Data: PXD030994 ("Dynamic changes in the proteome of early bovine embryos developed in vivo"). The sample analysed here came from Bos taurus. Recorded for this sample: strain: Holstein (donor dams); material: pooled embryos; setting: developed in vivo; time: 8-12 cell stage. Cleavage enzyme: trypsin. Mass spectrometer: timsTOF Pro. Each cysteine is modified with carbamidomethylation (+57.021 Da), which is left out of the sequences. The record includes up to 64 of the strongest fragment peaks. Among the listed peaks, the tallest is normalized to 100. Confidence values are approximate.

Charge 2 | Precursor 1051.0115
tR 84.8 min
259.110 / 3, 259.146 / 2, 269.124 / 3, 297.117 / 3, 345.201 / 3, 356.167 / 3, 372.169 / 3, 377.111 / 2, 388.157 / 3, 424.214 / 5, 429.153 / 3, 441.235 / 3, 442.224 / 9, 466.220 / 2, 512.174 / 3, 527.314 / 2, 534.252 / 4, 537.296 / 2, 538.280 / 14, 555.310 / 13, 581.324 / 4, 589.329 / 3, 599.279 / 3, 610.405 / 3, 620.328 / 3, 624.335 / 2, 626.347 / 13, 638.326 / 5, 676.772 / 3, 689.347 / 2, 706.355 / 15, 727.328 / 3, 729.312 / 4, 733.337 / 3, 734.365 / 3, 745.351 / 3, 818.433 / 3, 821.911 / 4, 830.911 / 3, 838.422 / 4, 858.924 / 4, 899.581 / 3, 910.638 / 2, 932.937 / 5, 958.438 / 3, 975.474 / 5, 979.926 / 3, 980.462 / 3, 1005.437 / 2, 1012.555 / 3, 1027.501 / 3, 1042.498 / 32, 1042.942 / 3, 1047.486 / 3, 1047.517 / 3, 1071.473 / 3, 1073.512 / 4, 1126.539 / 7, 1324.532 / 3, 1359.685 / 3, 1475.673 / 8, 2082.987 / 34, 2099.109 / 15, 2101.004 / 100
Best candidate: QELALAGYEFCISTLEEK
Certainty: 90%
Calculated mass: 2100.0085 Da | Precursor mass error: -0.0 ppm | Explained intensity: 54% | Cleavages seen: 5 of 17 | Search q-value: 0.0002 | Source protein: Tetratricopeptide repeat domain 19 (TTC19, A0AAA9SNM2) | Protein positions: 195-212 | Order not shown by the fragments: Q1-A4, G7-E9, F10-I12, S13-K18
Annotation: b4-H2O (424.21) | b4 (442.22) | a5 (527.31) | b5-H2O (537.30) | b5-NH3 (538.28) | b5 (555.31) | b6 (626.35) | y6 (706.36) | b9-NH3 (958.44) | b9 (975.47) | p-NH3++ (1042.50) | y9 (1126.54) | y12 (1475.67) | p (2101.00)